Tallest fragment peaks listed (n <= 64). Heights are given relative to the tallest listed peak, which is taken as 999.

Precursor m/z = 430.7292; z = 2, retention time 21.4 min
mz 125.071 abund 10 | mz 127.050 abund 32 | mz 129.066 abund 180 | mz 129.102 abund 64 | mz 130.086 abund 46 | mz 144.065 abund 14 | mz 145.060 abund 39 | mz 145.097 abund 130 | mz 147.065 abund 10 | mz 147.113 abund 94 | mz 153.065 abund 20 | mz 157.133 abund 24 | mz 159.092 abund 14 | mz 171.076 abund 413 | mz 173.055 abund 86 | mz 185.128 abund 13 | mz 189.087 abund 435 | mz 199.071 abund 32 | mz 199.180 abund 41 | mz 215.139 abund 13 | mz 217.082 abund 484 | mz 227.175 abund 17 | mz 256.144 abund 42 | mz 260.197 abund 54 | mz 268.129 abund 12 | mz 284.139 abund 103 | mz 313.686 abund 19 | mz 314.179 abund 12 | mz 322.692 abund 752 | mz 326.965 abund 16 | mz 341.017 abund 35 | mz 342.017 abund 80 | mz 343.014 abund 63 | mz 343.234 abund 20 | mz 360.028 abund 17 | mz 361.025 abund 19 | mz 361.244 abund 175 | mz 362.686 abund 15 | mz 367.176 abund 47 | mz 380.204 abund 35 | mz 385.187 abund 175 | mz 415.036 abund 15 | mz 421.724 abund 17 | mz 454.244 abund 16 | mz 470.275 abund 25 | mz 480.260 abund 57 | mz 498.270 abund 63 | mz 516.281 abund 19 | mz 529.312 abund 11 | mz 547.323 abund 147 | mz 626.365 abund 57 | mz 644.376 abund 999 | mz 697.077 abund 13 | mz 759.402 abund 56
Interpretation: TDPWTLK [99%]
Mods: none; Monoisotopic mass: 859.4440 Da; Matched intensity: 73%; Source protein: Protein-methionine-sulfoxide reductase catalytic subunit MsrP (msrP, Q8XB74); Position in protein: 109-115; Order not fixed by the main ion series: none
Peak identities: {"147.113": "y1", "260.197": "y2", "361.244": "y3", "547.323": "y4", "644.376": "y5", "322.692": "y5++", "759.402": "y6", "380.204": "y6++", "217.082": "b2", "129.102": "y1-H2O", "130.086": "y1-NH3", "343.234": "y3-H2O", "529.312": "y4-H2O", "626.365": "y5-H2O", "313.686": "y5-H2O++", "314.179": "y5-NH3++", "199.071": "b2-H2O", "189.087": "a2", "421.724": "parent-H2O++", "215.139": "internal TL", "256.144": "internal PW-CO", "284.139": "internal PW", "367.176": "internal PWT-H2O", "385.187": "internal PWT", "498.270": "internal PWTL", "159.092": "imm(W)"}

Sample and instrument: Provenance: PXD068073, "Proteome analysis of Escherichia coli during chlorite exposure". Taxonomy: Escherichia coli. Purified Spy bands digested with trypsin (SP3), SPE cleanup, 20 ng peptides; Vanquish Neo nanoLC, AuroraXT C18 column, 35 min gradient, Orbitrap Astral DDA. Protease for the digest: trypsin. Measured on Orbitrap Astral.